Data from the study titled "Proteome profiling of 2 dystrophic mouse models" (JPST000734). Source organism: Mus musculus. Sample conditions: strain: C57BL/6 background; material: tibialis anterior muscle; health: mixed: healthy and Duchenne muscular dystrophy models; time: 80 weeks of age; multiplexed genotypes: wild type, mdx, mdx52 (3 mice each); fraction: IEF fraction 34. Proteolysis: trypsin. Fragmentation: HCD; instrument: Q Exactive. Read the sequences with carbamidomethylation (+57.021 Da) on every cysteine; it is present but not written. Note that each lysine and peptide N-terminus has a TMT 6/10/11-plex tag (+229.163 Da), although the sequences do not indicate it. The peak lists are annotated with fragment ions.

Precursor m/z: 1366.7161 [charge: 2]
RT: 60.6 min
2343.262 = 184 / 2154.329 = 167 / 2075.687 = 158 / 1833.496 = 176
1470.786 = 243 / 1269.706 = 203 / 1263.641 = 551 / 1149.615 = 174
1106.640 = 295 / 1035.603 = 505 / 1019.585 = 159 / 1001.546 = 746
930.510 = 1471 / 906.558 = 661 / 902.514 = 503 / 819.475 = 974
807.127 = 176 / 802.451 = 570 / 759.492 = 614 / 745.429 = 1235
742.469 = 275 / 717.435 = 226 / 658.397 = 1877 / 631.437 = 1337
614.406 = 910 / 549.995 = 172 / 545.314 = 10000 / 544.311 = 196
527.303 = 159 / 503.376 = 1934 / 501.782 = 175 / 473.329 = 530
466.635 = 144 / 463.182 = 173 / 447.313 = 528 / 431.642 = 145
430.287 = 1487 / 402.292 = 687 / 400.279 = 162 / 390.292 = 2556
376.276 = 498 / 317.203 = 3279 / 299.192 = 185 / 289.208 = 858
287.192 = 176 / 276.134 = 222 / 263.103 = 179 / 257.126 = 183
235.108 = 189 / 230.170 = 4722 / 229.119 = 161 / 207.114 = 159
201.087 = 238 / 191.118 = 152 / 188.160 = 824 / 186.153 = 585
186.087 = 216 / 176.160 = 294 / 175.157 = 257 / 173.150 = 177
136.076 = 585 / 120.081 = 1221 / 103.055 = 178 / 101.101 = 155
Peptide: no confident match
Neutral mass: 2731.418 Da